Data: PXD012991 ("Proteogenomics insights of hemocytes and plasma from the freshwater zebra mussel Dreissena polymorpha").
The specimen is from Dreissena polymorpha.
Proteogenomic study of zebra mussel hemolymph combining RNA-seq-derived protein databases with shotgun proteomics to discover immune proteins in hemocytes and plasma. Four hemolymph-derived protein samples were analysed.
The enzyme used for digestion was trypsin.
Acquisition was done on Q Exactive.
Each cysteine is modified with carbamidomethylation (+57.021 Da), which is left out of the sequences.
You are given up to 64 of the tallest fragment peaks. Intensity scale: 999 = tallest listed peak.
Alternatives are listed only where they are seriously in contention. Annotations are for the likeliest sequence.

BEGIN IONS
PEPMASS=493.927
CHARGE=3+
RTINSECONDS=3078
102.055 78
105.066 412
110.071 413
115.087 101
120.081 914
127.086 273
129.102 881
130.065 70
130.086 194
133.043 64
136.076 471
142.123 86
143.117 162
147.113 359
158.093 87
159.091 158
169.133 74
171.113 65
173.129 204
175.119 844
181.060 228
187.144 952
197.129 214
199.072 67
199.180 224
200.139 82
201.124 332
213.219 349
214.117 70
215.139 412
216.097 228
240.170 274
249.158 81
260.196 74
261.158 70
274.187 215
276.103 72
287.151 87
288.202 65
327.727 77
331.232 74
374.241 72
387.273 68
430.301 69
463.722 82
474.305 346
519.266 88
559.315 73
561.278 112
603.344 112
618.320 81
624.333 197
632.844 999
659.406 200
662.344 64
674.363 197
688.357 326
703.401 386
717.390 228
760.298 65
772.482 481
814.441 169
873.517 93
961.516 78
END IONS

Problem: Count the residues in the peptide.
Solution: The peptide is 12 residues long.

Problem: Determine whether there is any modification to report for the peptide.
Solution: The answer is no.

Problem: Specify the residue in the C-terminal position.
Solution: Arginine, i.e. R.

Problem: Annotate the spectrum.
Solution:
- 175.119: y1
- 274.187: y2
- 387.273: y3
- 474.305: y4
- 603.344: y5
- 717.390: y6
- 814.441: y7
- 961.516: y8
- 559.315: y9^2
- 632.844: y10^2
- 216.097: b2
- 519.266: b4
- 158.093: y1-17
- 624.333: y10-17^2
- 688.357: y11-17^2
- 199.072: b2-17
- 102.055: immonium E
- 120.081: immonium F

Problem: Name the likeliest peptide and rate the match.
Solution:
1. SQFRFPNESIVR (confidence 0.99)

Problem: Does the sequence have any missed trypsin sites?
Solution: Yes, 1: after R4.

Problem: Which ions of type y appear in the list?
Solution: y1, y2, y3, y4, y5, y6, y7, y8, y9 and y10.